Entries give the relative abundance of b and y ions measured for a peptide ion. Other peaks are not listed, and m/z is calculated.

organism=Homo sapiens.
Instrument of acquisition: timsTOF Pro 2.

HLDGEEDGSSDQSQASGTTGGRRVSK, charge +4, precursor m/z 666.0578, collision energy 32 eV
ion 251.150: 28 <b2+>
ion 366.177: 35 <b3+>
ion 398.659: 40 <b7++>
ion 427.170: 51 <b8++>
ion 470.686: 57 <b9++>
ion 489.314: 45 <y4+>
ion 509.791: 48 <y10++>
ion 552.241: 36 <b5+>
ion 553.307: 36 <y11++>
ion 588.826: 43 <y12++>
ion 635.745: 57 <b12++>
ion 652.855: 100 <y13++>
ion 681.284: 38 <b6+>
ion 696.371: 46 <y14++>
ion 760.400: 40 <y15++>
ion 778.808: 48 <b15++>
ion 796.311: 32 <b7+>
ion 817.914: 42 <y16++>
ion 822.324: 50 <b16++>
ion 853.332: 36 <b8+>
ion 861.430: 33 <y17++>
ion 904.946: 25 <y18++>
ion 940.364: 27 <b9+>
ion 1027.396: 4 <b10+>
ion 1142.423: 45 <b11+>
ion 1485.572: 40 <b14+>

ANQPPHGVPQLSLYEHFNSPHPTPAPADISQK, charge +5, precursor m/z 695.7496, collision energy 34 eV
ion 314.146: 30 <b3+>
ion 362.203: 72 <y3+>
ion 379.706: 100 <y7++>
ion 411.199: 34 <b4+>
ion 463.751: 42 <y9++>
ion 475.287: 58 <y4+>
ion 562.801: 76 <y11++>
ion 590.314: 22 <y5+>
ion 679.857: 47 <y13++>
ion 702.332: 28 <b7+>
ion 758.404: 56 <y7+>
ion 801.400: 58 <b8+>
ion 853.928: 70 <y16++>
ion 922.458: 35 <y17++>
ion 926.494: 69 <y9+>
ion 1026.512: 35 <b10+>
ion 1027.542: 49 <y10+>
ion 1124.595: 41 <y11+>
ion 1125.053: 97 <y20++>
ion 1225.111: 59 <y22++>

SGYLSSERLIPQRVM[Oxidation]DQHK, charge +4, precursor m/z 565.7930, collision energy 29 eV
ion 284.172: 71 <y2+>
ion 308.124: 60 <b3+>
ion 412.230: 49 <y3+>
ion 497.254: 50 <b9++>
ion 508.240: 27 <b5+>
ion 529.264: 100 <y8++>
ion 577.790: 37 <y9++>
ion 690.874: 42 <y11++>
ion 880.416: 40 <b8+>
ion 993.500: 24 <b9+>
ion 1106.584: 30 <b10+>
ion 1154.573: 40 <y9+>